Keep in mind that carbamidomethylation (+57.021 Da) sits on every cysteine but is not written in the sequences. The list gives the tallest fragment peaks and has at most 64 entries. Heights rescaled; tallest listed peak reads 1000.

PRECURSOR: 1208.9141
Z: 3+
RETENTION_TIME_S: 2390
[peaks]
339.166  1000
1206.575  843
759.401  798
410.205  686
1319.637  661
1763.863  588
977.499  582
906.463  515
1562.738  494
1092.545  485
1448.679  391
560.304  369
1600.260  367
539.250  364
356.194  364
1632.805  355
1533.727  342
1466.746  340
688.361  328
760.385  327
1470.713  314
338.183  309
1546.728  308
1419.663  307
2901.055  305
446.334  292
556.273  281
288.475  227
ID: QVQAEMGQIDSDKDGFISLNELNDAFAQNLDAK
P(correct): 90%
Competing matches: none found
Mods: none
Elemental formula: C154H242N42O57S
Matched intensity: 68%
Backbone bonds with an ion: 12 of 32
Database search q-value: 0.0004
Measured neutral mass: 3623.720 Da
Order not shown by the fragments: Q1-Q3, A4-E5, M6-L19, N29-K33
Annotation: b(3)-NH3 339.166 | y(11) 1206.575 | y(7) 759.401 | b(4)-NH3 410.205 | y(12) 1319.637 | y(9) 977.499 | y(8) 906.463 | y(14) 1562.738 | y(10) 1092.545 | y(13) 1448.679 | y(5) 560.304 | b(5)-NH3 539.250 | b(3) 356.194 | y(6) 688.361 | b(3)-H2O 338.183 | b(5) 556.273

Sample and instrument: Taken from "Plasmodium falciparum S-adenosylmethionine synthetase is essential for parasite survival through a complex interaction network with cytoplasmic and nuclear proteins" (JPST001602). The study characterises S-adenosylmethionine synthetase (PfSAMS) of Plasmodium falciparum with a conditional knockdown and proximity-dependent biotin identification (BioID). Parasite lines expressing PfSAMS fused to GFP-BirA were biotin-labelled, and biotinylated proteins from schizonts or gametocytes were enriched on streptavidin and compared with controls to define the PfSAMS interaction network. Recorded for this sample: organism: Plasmodium falciparum; strain: NF54; extract: streptavidin pull-down of biotinylated proteins; method: nanoLC-MS/MS Orbitrap Exploris 480 DDA positive mode. The digesting enzyme was trypsin. Frag. method: HCD.